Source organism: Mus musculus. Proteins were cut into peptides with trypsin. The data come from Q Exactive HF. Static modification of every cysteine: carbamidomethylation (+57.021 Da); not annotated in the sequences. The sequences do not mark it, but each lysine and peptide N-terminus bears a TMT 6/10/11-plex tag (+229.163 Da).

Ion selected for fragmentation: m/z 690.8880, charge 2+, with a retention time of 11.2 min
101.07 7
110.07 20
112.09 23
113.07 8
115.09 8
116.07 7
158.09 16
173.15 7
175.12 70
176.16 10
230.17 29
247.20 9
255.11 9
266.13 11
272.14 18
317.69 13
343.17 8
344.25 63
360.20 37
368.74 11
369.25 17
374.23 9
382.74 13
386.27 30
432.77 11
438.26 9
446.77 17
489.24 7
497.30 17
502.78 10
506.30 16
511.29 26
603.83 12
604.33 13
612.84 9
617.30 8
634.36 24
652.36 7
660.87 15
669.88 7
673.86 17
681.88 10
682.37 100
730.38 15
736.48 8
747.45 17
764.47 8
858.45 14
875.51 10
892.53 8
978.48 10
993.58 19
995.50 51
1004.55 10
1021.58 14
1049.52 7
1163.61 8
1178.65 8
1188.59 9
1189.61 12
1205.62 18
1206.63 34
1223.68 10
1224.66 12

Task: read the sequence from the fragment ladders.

The precursor ion at m/z 690.8880 carries charge 2+, so its neutral mass is 1379.761 Da.

y series, C-terminal residue first, counted from water plus a proton (19.018):
y1 175.12: +156.10 = R
y3 360.20: +185.08 = a gap that may be A + N, or G + Q (this step gives no order)
y4 489.24: +129.04 = E
y5 617.30: +128.06 = Q
y6 730.38: +113.08 = L/I
y7 858.45: +128.07 = Q
y8 995.50: +137.05 = H
How far from the last y ion to MH+? 385.27 = R with the terminal +229.16

b series, N-terminal end first, starting from the mass of a proton (1.007):
b1 386.27: +385.26 = R with the terminal +229.16
b 764.47: +378.20 = an unassigned stretch
b 892.53: +128.06 = Q
b 1021.58: +129.05 = E
Mass difference, last b ion to MH+ minus H2O: 341.18 = an unassigned stretch

Together the steps give RHQLQE[gap 185.08]R, with each open stretch written as its mass. I and L are not distinguished.

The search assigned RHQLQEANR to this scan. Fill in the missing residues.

AN weighs 185.080, for the gap of 185.08.
Its calculated mass is 1379.758 Da, and the precursor gives 1379.761.

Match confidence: confident
Peaks accounted for: 101.07 = Q immonium | 110.07 = H immonium | 112.09 = R-NH3 immonium | 158.09 = y1-NH3 | 175.12 = y1 | 230.17 = intact tag | 266.13 = internal-HQ | 272.14 = y2-NH3 | 343.17 = y3-NH3 | 360.20 = y3 | 374.23 = b4-NH3++ | 382.74 = b4++ | 386.27 = b1 | 438.26 = b5-NH3++ | 446.77 = b5++ | 489.24 = y4 | 502.78 = b6-NH3++ | 506.30 = b2-NH3 | 511.29 = b6++ | 603.83 = b8++ | 617.30 = y5 | 634.36 = b3-NH3 | 681.88 = precursor-H2O++ | 682.37 = precursor-NH3++ | 730.38 = y6 | 736.48 = a4 | 747.45 = b4-NH3 | 764.47 = b4 | 858.45 = y7 | 875.51 = b5-NH3 | 892.53 = b5 | 978.48 = y8-NH3 | 993.58 = a6 | 995.50 = y8 | 1004.55 = b6-NH3 | 1021.58 = b6